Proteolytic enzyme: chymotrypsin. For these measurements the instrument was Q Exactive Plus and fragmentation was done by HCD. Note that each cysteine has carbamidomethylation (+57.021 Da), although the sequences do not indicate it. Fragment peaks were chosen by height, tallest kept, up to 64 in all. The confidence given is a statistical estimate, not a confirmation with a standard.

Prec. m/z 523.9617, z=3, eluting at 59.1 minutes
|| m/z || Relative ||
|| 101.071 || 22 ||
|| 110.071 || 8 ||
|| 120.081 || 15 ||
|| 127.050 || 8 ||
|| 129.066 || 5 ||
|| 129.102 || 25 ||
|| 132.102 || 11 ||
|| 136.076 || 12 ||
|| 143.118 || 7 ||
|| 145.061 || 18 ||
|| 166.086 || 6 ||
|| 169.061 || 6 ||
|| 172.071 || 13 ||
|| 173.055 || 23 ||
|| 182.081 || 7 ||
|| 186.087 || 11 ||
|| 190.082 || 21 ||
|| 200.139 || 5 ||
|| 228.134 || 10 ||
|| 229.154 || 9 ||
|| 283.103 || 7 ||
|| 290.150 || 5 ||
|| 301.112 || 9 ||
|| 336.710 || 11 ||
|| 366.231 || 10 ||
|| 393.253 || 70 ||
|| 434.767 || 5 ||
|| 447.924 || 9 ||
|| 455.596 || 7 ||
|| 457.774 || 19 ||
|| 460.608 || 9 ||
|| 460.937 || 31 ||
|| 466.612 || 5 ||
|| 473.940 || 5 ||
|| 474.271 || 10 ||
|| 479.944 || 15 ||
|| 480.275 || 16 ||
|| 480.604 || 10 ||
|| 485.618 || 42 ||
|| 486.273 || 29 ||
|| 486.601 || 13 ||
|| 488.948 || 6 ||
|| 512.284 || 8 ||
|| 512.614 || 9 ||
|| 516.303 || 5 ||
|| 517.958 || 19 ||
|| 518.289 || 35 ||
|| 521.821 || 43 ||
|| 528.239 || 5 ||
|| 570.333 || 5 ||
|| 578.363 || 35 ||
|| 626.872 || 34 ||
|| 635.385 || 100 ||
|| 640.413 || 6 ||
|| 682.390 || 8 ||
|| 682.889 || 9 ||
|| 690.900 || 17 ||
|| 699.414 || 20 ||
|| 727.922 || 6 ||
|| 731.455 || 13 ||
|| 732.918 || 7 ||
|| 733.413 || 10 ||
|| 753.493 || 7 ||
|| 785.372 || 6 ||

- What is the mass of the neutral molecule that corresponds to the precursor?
  Result 1568.863 Da; calc: (m/z − 1.00728) × 3.

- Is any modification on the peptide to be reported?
  No, there is none to report.

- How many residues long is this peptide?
  The peptide has 13 residues.

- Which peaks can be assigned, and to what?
  132.10  y1
336.71  y5++
393.25  y6++
457.77  y7++
521.82  y8++
578.36  y9++
635.39  y10++
699.41  y11++
466.61  y11+++
727.92  y12++
485.62  y12+++
173.06  b2
301.11  b3
528.24  b5
785.37  b7
626.87  y10-NH3++
690.90  y11-NH3++
283.10  b3-H2O
145.06  a2
517.96  precursor-H2O+++
518.29  precursor-NH3+++
186.09  int. GQ
200.14  int. NL-CO
228.13  int. NL
101.07  immonium Q

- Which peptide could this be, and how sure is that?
  DGQNLKELRERVL (99%)